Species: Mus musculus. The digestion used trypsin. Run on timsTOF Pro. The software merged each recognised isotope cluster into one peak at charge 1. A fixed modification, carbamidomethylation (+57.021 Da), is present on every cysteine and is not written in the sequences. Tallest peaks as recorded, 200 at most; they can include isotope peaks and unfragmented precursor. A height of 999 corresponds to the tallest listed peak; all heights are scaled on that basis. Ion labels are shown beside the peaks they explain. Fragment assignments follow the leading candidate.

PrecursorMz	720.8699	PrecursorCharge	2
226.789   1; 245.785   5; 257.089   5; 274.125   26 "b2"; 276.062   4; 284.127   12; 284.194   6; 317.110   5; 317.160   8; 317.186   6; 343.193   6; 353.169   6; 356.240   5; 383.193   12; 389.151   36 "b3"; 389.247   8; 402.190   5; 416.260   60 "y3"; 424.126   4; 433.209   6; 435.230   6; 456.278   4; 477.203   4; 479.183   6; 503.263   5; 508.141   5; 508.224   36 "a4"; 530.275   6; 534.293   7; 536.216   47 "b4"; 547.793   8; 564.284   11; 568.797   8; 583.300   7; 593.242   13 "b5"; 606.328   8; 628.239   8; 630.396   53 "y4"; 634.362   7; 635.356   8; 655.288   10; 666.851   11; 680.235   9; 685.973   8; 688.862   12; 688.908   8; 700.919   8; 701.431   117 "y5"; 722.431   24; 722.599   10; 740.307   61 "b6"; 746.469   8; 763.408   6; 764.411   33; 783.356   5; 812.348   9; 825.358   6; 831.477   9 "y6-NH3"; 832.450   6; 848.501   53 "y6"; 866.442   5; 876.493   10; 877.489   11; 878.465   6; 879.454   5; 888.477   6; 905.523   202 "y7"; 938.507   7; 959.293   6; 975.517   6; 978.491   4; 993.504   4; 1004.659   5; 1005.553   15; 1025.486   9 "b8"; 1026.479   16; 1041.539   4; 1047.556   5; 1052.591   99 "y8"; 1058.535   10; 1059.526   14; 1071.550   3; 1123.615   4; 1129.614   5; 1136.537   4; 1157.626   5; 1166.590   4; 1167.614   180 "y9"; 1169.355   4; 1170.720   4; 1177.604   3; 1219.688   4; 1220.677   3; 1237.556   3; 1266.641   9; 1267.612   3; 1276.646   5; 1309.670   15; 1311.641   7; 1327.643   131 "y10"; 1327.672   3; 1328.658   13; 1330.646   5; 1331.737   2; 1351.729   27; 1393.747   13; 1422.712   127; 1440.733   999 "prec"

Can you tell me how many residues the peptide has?
It contains 11 residues.

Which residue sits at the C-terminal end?
R, that is, arginine.

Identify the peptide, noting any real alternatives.
ICDFGFAK(+86.04)QLR 90%

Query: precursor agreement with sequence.
m/z (calc) = 720.8688; error = +1.5 ppm.

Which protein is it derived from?
Ribosomal protein S6 kinase alpha-6 (Rps6ka6, Q7TPS0), residues 583 to 593 (shared; other genes: 4).

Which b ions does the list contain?
b2, b3, b4, b5, b6 and b8.

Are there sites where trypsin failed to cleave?
Count: 0.